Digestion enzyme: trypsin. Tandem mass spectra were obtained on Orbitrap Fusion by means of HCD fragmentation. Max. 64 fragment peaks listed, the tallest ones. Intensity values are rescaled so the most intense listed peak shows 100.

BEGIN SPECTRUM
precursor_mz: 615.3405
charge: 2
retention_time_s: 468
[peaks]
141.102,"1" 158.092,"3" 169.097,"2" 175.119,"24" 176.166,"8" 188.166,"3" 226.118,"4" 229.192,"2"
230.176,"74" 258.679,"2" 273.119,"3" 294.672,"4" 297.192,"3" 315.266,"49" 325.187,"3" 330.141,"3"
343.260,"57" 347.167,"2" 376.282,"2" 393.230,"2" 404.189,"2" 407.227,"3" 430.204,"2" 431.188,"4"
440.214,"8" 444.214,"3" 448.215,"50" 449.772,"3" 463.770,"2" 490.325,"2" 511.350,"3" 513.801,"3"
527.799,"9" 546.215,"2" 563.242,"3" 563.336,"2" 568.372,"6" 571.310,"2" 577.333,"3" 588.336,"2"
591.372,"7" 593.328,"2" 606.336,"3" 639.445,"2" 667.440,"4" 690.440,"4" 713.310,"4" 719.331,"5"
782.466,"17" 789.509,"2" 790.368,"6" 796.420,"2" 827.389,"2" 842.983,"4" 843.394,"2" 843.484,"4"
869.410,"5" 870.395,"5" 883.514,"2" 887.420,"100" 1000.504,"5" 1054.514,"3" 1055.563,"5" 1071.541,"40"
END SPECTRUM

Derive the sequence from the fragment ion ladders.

Neutral precursor mass: 1228.666 Da, from m/z 615.3405 at charge 2+.

y ions read from the C-terminal end; the starting point is water plus a proton (19.018):
y1 175.119: +156.101 = R
y3 347.167: +172.048 = a gap that fits D + G (order open)
y4 448.215: +101.048 = T
y5 563.242: +115.027 = D
y ion 719.331: +156.089 = a gap that fits R, or G + V (order open)
y ion 790.368: +71.037 = A
y ion 887.420: +97.052 = P
Step from the last y ion to MH+: 342.25 = L/I with the terminal +229.16

From the N-terminus, the b series, with one proton (1.007) as its origin:
b ion 511.350: +510.343 = a stretch of undetermined residues
b ion 568.372: +57.022 = G
b ion 667.440: +99.068 = V
b ion 782.466: +115.026 = D
b ion 883.514: +101.048 = T
b ion 1055.563: +172.049 = a gap that fits D + G (order open)
Going from the last b ion to the whole peptide (MH+ minus water): 156.10 = R

The steps fix [TMT6plex]-LPAGVDT[gap 172.049]R, where a mass stands for residues that they leave open. L stands for leucine or isoleucine, which have the same mass.

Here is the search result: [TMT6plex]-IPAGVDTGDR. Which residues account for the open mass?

- GD: calculated 172.048, observed 172.049
Its calculated mass is 1228.661 Da, and the precursor gives 1228.666.

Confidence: almost certain
Assigned peaks: [(141.102, "int PA-CO"), (158.092, "y1-NH3"), (169.097, "int PA"), (175.119, "y1"), (226.118, "int PAG"), (273.119, "y2-NH3"), (325.187, "int PAGV"), (330.141, "y3-NH3"), (347.167, "y3"), (430.204, "y4-H2O"), (431.188, "y4-NH3"), (440.214, "int PAGVD"), (444.214, "y9²⁺"), (448.215, "y4"), (511.350, "b3"), (546.215, "y5-NH3"), (563.242, "y5"), (568.372, "b4"), (606.336, "precursor-H2O²⁺"), (667.440, "b5"), (719.331, "y7"), (782.466, "b6"), (790.368, "y8"), (869.410, "y9-H2O"), (870.395, "y9-NH3"), (883.514, "b7"), (887.420, "y9"), (1055.563, "b9")]